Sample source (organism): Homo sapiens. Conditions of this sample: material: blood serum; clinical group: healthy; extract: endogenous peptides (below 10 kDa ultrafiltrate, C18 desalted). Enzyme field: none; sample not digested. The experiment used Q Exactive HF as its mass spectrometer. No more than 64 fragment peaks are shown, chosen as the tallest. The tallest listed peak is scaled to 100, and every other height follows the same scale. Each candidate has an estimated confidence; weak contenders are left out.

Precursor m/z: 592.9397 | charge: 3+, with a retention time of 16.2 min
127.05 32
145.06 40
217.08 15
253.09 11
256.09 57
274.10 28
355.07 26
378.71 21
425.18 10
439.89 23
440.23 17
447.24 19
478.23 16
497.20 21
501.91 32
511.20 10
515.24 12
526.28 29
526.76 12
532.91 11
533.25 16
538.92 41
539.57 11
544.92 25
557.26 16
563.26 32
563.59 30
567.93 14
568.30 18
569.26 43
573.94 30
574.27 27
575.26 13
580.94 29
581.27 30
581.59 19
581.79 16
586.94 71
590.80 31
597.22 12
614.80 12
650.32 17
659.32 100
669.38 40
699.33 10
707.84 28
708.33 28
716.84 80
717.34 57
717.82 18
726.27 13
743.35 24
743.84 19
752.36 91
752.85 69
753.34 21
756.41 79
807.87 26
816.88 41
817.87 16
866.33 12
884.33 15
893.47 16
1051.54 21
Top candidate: GSEADHEGTHSTKRGHA
Estimated probability: 0.99
Alternative assignments: none found
Elemental formula: C70H109N27O28 | Calculated monoisotopic mass: 1775.7935 Da | Precursor mass error: +2.1 ppm | Intensity explained: 62% | Bonds covered: 10 of 16 | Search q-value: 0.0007 | Source protein: Fibrinogen alpha chain (FGA, P02671) | Species: Homo sapiens | Neutral mass: 1775.797 Da
Explained peaks:
659.32  y(12)++
752.36  y(14)++
716.84  y(13)++
756.41  y(7)
586.94  precursor-H2O+++
256.09  b(3)-H2O
816.88  y(15)++
669.38  y(6)
145.06  b(2)
127.05  b(2)-H2O
501.91  y(14)+++
590.80  y(11)++
526.28  y(10)++
708.33  y(13)-NH3++
707.84  y(13)-H2O++
274.10  b(3)
807.87  y(15)-H2O++
544.92  y(15)+++
743.35  y(14)-H2O++
1051.54  y(10)
378.71  y(7)++
743.84  y(14)-NH3++
447.24  y(8)++
650.32  y(12)-H2O++
440.23  y(4)
581.79  y(11)-H2O++
893.47  y(8)
884.33  b(9)
217.08  SE internal
726.27  b(7)
597.22  b(6)
866.33  b(9)-H2O
253.09  DH internal
511.20  b(10)++
425.18  HEGT internal